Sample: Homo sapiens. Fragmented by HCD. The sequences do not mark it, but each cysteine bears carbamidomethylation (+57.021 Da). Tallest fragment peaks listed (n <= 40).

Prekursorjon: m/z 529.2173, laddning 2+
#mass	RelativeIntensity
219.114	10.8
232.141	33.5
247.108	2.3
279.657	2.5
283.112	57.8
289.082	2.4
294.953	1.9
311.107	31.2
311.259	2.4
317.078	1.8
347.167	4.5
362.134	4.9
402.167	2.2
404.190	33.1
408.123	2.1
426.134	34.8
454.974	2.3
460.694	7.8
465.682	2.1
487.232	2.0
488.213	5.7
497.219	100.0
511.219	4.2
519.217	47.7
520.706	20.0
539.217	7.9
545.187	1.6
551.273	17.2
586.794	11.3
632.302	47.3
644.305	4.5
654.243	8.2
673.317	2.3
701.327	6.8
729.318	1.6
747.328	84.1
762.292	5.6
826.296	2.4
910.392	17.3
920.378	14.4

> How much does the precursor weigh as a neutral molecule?
Using (m/z − 1.00728) × 2, the mass is 1056.420 Da.

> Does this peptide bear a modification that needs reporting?
Affirmative: oxidation on M1.

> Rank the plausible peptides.
M[Oxidation]YDLDGDGR [near certain, 99%]

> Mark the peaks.
y2+ +GR 232.141, y3+ +D 347.167, y4+ +G 404.190, y5+ +D 519.217, y6+ +L 632.302, y7+ +D 747.328, y8+ +Y 910.392, b2+ +M[Oxidation]Y 311.107, b3+ +D 426.134, b4+ +L 539.217, b5+ +D 654.243, b7+ +GD 826.296, y7-H2O+ 729.318, b2-CH4SO+ 247.108, b3-CH4SO+ 362.134, b3-H2O+ 408.123, b7-CH4SO+ 762.292, a2+ 283.112, precursor-CH4SO++ 497.219, precursor-NH3++ 520.706

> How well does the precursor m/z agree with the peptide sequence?
Computed m/z 529.2164, giving +1.7 ppm error.

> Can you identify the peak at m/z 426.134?
The ion at m/z 426.134 is b3+, corresponding to the first 3 residues (MYD), charge 1+.